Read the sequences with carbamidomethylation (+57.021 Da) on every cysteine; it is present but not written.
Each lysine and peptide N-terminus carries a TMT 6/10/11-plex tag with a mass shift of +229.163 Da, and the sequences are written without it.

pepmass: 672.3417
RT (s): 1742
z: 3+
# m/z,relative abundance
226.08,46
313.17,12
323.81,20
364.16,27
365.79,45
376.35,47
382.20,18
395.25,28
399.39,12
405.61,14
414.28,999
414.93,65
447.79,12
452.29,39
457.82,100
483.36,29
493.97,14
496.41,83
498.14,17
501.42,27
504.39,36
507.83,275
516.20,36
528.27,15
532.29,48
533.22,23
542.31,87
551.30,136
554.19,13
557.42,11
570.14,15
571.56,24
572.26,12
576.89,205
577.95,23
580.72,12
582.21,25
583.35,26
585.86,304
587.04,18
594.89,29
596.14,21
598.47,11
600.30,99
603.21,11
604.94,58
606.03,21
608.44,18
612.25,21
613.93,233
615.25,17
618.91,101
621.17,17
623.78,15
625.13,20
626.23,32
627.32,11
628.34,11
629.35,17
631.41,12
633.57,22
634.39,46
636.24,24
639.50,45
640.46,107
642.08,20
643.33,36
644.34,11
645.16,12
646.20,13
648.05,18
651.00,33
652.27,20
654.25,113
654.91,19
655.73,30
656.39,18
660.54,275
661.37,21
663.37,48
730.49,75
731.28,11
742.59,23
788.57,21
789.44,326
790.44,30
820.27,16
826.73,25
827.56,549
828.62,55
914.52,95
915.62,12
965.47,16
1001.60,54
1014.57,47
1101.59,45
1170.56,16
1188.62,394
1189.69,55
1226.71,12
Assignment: AACPCPQSSPPEQK 0.99
Modified residues: only the fixed ones; Chemical formula: C79[13C]8H141N21[15N]2O27S2; Theoretical neutral mass: 2014.0018 Da; Protein's organism: Homo sapiens
Labelled peaks: {"y1": 376.35, "y3": 633.57, "y4": 730.49, "y4²⁺": 365.79, "y5": 827.56, "y5²⁺": 414.28, "y6": 914.52, "y6²⁺": 457.82, "y7": 1001.60, "y7²⁺": 501.42, "y9²⁺": 613.93, "y11²⁺": 742.59, "b3": 532.29, "b5": 789.44, "b7": 1014.57, "b7²⁺": 507.83, "b8": 1101.59, "b8²⁺": 551.30, "b9": 1188.62, "b9²⁺": 594.89, "b10²⁺": 643.33, "b8-H2O²⁺": 542.31, "b9-H2O²⁺": 585.86, "b10-H2O²⁺": 634.39, "b3 13C": 533.22, "b5 13C": 790.44, "y5 13C": 828.62, "y6 13C": 915.62, "b9 13C": 1189.69}

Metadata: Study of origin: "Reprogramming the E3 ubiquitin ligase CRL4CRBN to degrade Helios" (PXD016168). The specimen is from Homo sapiens. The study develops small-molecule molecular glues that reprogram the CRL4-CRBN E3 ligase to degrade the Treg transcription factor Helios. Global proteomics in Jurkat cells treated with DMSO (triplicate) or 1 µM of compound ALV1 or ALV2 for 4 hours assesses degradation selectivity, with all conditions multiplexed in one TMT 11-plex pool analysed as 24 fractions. Experimental condition: run type: fraction series; strain: Jurkat; material: cells; health: T-cell acute lymphoblastic leukemia cell line; time: 4 hours; tmt channels: vehicle (DMSO) x3, ALV1 1 µM, ALV2 1 µM; fraction: 19. Digestion: trypsin. Mass spectrometer: Orbitrap Fusion Lumos. Fragmentation method: CID. Fragments were measured at unit resolution, so match them within 0.5 m/z.